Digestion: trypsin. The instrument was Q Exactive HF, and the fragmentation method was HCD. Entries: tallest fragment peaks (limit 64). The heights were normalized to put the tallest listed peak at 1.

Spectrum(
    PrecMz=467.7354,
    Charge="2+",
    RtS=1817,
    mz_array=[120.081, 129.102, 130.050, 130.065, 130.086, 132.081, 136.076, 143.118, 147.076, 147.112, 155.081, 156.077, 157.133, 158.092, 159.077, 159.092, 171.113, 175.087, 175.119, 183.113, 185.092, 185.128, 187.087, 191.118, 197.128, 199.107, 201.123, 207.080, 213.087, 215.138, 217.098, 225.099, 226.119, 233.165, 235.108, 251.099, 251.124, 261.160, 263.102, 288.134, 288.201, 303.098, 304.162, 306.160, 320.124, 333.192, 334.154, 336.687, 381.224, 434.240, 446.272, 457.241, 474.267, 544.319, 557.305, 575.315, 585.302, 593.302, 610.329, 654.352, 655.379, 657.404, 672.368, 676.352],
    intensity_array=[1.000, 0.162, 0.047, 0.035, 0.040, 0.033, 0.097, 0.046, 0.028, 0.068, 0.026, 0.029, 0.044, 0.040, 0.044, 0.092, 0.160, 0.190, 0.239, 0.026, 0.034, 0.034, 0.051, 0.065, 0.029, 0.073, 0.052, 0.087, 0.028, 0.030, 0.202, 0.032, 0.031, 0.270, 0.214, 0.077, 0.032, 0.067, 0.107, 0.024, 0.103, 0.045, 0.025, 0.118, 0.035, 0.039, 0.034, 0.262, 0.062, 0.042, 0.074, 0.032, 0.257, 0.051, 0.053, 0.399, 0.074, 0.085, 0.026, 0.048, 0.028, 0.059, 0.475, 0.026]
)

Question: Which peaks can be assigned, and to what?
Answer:
- y1, 175.119
- y2, 304.162
- y4, 474.267
- y5, 575.315
- y6, 672.368
- y6 2+, 336.687
- b2, 263.102
- y1-NH3, 158.092
- y4-NH3, 457.241
- y5-H2O, 557.305
- y6-H2O, 654.352
- a2, 235.108
- int(GL-CO), 143.118
- int(TG), 159.077
- int(GL), 171.113
- int(DP-CO), 185.092
- int(PT), 199.107
- int(DP), 213.087
- F immonium, 120.081

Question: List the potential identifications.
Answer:
#1 FDPTGLER (confidence 0.98)

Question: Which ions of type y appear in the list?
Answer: y1, y2, y4, y5 and y6.

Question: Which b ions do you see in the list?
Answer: b2.

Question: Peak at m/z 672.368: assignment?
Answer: What appears at m/z 672.368 is y6, namely the last 6 residues (PTGLER), charge 1+.

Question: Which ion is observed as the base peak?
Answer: The identity of the m/z 120.081 peak is F immonium: the immonium ion of phenylalanine.